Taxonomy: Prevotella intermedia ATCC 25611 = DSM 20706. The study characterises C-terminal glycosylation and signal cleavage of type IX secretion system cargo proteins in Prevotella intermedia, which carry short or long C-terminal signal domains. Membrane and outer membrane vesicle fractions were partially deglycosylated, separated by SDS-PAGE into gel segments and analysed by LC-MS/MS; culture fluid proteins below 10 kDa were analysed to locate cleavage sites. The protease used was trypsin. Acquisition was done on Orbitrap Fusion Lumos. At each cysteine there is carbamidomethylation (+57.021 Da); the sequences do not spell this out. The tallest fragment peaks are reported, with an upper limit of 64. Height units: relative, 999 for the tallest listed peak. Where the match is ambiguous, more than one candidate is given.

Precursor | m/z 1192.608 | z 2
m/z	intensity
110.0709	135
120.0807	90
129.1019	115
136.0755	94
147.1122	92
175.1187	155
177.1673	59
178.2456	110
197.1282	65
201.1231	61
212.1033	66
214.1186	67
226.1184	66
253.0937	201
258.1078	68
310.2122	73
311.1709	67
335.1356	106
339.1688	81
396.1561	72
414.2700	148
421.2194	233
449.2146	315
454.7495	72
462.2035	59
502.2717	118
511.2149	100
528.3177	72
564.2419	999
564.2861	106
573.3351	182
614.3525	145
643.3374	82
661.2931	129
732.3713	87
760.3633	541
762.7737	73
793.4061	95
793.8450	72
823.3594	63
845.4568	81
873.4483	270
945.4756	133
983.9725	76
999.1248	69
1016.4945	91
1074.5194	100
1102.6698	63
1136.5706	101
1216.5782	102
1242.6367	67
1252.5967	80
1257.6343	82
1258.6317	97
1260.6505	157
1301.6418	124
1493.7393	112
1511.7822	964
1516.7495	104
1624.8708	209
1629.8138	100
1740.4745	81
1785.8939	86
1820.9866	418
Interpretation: [-17.0265]-QSLHDPVLPLNIESNIEGGVNR
How sure: 0.90
Competing matches: none
Mods: cyclisation to pyroglutamate on the N-terminus
Formula: C103H166N30O35
Calculated mass: 2383.2132 Da
Explained intensity: 59%
Bonds covered: 10 of 21
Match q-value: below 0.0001
Protein match: Phosphomannomutase/phosphoglucomutase (CTM50_11580, A0A2D3NE10)
Location: 456-477
Organism: Prevotella intermedia
Observed mass: 2383.201 Da
Stretches of unproven order: Q1-H4, P9-L10, N11-I12, S14-E17, G18-N21
What each peak is: 110.0709: imm. H | 175.1187: y1+ | 197.1282: PV internal | 201.1231: SL internal | 214.1186: VN internal | 253.0937: HD internal | 310.2122: PVL internal | 421.2194: a4+ | 449.2146: b4+ | 502.2717: y5+ | 564.2419: b5+ | 661.2931: b6+ | 732.3713: a7+ | 760.3633: b7+ | 845.4568: a8+ | 873.4483: b8+ | 945.4756: y9+ | 1074.5194: y10+ | 1301.6418: y12+ | 1511.7822: y14+ | 1624.8708: y15+ | 1820.9866: y17+